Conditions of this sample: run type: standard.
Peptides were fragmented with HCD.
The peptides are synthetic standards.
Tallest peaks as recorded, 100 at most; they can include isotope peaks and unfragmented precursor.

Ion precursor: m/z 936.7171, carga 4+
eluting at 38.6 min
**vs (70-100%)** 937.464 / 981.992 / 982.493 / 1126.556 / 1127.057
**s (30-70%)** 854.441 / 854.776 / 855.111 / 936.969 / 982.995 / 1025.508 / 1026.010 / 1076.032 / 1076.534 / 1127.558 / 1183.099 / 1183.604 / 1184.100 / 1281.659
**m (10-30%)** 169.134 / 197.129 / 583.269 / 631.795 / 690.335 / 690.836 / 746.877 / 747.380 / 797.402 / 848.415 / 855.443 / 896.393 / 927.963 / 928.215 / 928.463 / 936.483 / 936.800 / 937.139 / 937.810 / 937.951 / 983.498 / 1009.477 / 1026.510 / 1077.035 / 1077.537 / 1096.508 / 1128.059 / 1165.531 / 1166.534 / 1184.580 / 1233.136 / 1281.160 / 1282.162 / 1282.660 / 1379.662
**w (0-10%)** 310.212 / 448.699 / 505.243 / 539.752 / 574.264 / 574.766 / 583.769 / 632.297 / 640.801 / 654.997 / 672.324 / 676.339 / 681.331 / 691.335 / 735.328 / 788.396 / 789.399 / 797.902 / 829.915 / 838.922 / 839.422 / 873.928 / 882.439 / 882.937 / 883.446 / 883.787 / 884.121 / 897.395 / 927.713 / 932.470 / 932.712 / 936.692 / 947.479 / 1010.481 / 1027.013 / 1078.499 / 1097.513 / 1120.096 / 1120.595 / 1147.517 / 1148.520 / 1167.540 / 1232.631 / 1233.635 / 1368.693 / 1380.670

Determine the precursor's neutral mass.
3742.839 Da, from (m/z − 1.00728) × 4.

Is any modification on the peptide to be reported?
Yes, it is modified: carbamidomethylation on C5.

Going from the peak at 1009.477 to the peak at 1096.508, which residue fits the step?
gap=87.031; residue=serine (S); residue mass=87.032

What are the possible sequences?
1) IVHEC[Carbamidomethyl]QELSSPVITTSPASFEENKIVLEEQSSR: 99%

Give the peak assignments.
169.134 = int PV-CO; 197.129 = int PV; 310.212 = int PVI; 448.699 = b_7^2; 505.243 = b_8^2; 539.752 = b_9-H2O^2; 583.269 = b_10-H2O^2; 583.769 = b_10-H2O^2 isotope; 631.795 = b_11-H2O^2; 632.297 = b_11-H2O^2 isotope; 640.801 = b_11^2; 654.997 = y_17^3; 681.331 = b_12-H2O^2; 690.335 = b_12^2; 690.836 = b_12^2 isotope; 691.335 = b_12^2 2nd isotope; 735.328 = y_6; 746.877 = b_13^2; 747.380 = b_13^2 isotope; 788.396 = b_14-H2O^2; 797.402 = b_14^2; 797.902 = b_14^2 isotope; 838.922 = b_15-H2O^2; 839.422 = b_15-H2O^2 isotope; 848.415 = y_7; 882.439 = b_16-H2O^2; 882.937 = b_16-H2O^2 isotope; 883.446 = y_24^3; 883.787 = y_24^3 isotope; 884.121 = y_24^3 2nd isotope; 896.393 = b_7; 897.395 = b_7 isotope; 947.479 = y_8; 981.992 = y_17^2; 982.493 = y_17^2 isotope; 982.995 = y_17^2 2nd isotope; 983.498 = y_17^2 3rd isotope; 1009.477 = b_8; 1010.481 = b_8 isotope; 1025.508 = y_18^2; 1026.010 = y_18^2 isotope; 1026.510 = y_18^2 2nd isotope; 1027.013 = y_18^2 3rd isotope; 1076.032 = y_19^2; 1076.534 = y_19^2 isotope; 1077.035 = y_19^2 2nd isotope; 1077.537 = y_19^2 3rd isotope; 1078.499 = b_9-H2O; 1096.508 = b_9; 1097.513 = b_9 isotope; 1126.556 = y_20^2; 1127.057 = y_20^2 isotope; 1127.558 = y_20^2 2nd isotope; 1128.059 = y_20^2 3rd isotope; 1165.531 = b_10-H2O; 1166.534 = b_10-H2O isotope; 1167.540 = b_10-H2O 2nd isotope; 1183.099 = y_21^2; 1183.604 = y_21^2 isotope; 1184.100 = y_21^2 2nd isotope; 1232.631 = y_22^2; 1233.136 = y_22^2 isotope; 1233.635 = y_22^2 2nd isotope; 1281.160 = y_23^2; 1281.659 = y_23^2 isotope; 1282.162 = y_23^2 2nd isotope; 1282.660 = y_23^2 3rd isotope; 1379.662 = b_12; 1380.670 = b_12 isotope